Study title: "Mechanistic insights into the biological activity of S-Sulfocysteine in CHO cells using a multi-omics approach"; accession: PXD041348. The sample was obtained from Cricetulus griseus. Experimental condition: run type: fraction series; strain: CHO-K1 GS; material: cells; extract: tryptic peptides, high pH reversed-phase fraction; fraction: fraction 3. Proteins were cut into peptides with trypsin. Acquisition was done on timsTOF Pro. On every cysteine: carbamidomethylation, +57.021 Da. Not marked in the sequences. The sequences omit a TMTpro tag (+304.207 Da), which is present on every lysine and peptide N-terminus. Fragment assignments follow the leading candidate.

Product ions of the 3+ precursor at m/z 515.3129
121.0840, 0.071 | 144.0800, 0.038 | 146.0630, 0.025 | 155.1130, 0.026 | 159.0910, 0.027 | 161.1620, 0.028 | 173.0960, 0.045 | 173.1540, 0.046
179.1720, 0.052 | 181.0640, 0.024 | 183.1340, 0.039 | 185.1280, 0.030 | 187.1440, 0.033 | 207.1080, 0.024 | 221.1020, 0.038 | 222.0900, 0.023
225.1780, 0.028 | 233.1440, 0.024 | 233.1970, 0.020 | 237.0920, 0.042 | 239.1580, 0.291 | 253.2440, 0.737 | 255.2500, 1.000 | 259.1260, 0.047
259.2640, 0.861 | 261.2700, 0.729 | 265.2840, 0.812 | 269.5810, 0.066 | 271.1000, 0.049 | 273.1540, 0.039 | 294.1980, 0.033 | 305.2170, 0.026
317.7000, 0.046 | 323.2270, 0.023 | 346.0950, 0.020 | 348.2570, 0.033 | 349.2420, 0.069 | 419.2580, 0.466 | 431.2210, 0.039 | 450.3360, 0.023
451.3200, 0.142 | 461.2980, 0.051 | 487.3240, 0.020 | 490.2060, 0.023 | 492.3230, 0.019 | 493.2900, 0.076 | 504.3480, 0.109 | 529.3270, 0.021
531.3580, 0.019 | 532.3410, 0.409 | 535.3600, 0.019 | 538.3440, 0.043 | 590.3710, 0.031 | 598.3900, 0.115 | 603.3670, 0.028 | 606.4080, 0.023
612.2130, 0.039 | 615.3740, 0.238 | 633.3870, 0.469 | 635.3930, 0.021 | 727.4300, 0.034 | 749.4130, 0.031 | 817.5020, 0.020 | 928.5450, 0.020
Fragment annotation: 451.3200 = y1 | 598.3900 = y2 | 727.4300 = y3 | 419.2580 = b1 | 532.3410 = b2 | 633.3870 = b3 | 817.5020 = b5 | 615.3740 = b3-H2O | 928.5450 = b6-H2O | 504.3480 = a2 | 305.2170 = intact tag
Likeliest peptide: NLTIAEFK
P(correct): 0.98
Not ruled out: -
PTMs: only the fixed ones
Monoisotopic mass: 1542.9267 Da
Error: -6.3 ppm
Intensity explained: 25%
Cleavages seen: 6 of 7
Neutral mass: 1542.917 Da